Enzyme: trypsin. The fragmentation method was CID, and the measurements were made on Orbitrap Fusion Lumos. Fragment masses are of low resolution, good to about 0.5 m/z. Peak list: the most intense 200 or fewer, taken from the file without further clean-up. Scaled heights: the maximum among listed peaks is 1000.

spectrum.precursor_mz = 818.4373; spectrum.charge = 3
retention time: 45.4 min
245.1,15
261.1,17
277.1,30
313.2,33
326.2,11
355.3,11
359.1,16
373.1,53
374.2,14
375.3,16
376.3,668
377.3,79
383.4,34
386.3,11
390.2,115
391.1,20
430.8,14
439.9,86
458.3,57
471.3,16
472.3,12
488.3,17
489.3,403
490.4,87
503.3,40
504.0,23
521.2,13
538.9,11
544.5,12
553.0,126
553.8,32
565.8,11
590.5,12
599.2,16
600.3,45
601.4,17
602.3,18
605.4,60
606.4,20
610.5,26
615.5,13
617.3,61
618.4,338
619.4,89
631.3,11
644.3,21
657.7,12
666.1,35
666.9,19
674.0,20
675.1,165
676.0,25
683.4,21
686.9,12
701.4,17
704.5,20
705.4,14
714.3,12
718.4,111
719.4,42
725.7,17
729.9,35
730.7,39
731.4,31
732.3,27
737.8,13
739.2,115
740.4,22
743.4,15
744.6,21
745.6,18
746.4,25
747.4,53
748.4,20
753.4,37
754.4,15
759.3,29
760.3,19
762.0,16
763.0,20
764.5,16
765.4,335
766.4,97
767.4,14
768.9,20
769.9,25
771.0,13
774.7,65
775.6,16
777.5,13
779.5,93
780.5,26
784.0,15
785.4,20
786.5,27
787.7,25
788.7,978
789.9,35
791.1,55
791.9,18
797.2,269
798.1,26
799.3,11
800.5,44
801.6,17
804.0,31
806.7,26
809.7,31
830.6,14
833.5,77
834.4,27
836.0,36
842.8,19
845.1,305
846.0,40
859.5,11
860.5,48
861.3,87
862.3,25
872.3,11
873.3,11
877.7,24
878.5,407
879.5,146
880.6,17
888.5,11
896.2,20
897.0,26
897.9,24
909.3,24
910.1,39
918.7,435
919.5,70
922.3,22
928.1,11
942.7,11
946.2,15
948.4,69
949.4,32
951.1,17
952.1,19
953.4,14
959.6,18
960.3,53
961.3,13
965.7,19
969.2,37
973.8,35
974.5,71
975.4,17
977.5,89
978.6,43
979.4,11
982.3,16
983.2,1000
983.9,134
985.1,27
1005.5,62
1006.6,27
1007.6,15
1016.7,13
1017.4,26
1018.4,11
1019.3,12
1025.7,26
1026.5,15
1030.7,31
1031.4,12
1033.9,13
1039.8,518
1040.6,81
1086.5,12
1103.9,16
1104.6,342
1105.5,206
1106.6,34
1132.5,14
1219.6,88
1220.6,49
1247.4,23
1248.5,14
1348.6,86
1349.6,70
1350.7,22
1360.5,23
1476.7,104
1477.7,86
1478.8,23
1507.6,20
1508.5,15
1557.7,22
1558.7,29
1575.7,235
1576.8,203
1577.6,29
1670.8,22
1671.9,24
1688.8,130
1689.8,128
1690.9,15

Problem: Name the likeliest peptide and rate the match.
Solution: [TMT6plex]-DIFLDDGVDEQVLM[Oxidation]ELK[TMT6plex]
Conf.: firm
Runners-up: nothing close

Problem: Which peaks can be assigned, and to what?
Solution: 376.3 = y1; 489.3 = y2; 618.4 = y3; 765.4 = y4; 878.5 = y5; 439.9 = y5++; 977.5 = y6; 753.4 = y11++; 458.3 = b2; 605.4 = b3; 718.4 = b4; 833.5 = b5; 948.4 = b6; 1005.5 = b7; 1104.6 = b8; 553.0 = b8++; 1219.6 = b9; 1348.6 = b10; 675.1 = b10++; 1476.7 = b11; 739.2 = b11++; 1575.7 = b12; 788.7 = b12++; 1688.8 = b13; 845.1 = b13++; 918.7 = b14++; 983.2 = b15++; 1039.8 = b16++; 600.3 = y3-H2O; 747.4 = y4-H2O; 860.5 = y5-H2O; 1557.7 = b12-H2O; 779.5 = b12-H2O++; 1670.8 = b13-H2O; 377.3 = y1 M+1; 490.4 = y2 M+1; 601.4 = y3-H2O M+1; 606.4 = b3 M+1; 619.4 = y3 M+1; 719.4 = b4 M+1; 766.4 = y4 M+1; 834.4 = b5 M+1; 879.5 = y5 M+1; 949.4 = b6 M+1; 978.6 = y6 M+1; 1006.6 = b7 M+1; 1220.6 = b9 M+1; 1477.7 = b11 M+1; 1576.8 = b12 M+1; 1671.9 = b13-H2O M+1; 1689.8 = b13 M+1

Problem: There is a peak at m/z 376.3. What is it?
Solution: m/z 376.3 is labelled y1, which refers to the last residue (K), charge 1+.

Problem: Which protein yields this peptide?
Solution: Transcription initiation factor IIA subunit 1 (GTF2A1, P52655), residues 27 to 43.

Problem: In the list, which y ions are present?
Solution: y1, y2, y3, y4, y5, y6 and y11.